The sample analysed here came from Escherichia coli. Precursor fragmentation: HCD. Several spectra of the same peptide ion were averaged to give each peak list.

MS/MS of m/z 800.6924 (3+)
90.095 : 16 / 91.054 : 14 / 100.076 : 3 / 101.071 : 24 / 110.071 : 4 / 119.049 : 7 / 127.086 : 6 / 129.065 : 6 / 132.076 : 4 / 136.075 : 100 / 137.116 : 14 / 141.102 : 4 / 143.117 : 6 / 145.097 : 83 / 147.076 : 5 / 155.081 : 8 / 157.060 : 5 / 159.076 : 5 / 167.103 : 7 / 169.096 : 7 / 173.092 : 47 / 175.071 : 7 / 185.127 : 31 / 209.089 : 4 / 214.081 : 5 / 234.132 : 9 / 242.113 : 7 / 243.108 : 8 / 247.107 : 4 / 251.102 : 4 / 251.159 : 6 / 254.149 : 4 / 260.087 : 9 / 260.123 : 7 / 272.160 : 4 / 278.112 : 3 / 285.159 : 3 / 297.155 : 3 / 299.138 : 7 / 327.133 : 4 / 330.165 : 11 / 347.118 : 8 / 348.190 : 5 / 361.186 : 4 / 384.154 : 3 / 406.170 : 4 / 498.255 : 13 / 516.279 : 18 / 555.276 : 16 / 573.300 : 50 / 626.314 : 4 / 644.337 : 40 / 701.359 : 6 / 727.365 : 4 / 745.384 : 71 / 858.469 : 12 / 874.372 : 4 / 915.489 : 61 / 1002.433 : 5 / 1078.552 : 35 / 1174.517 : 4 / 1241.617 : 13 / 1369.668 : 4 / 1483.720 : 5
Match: TASSGDYN[+0.9840]K[+0.9840]NQYYGITAGPAYR[+0.9840]
Confidence in the match: 0.20
Other candidates: TASSGDYNK[+0.9840]N[+0.9840]QYYGITAGPAYR[+0.9840] (0.15); TASSGDYNK[+0.9840]NQ[+0.9840]YYGITAGPAYR[+0.9840] (0.15)
These differ only in where the modification sits.
Identified fragments (first sequence): imm Y 136.075; a2 145.097; b2 173.092; imm Q 101.071; internal SGD 260.087; internal SSGD 347.118; b2-H2O 155.081; b3 260.123; b3-H2O 242.113; y1-NH3 159.076; internal GIT 272.160; internal GIT-H2O 254.149; b16-H2O(2+) 874.372; internal NQY 406.170; internal AGPA 297.155; internal YYG 384.154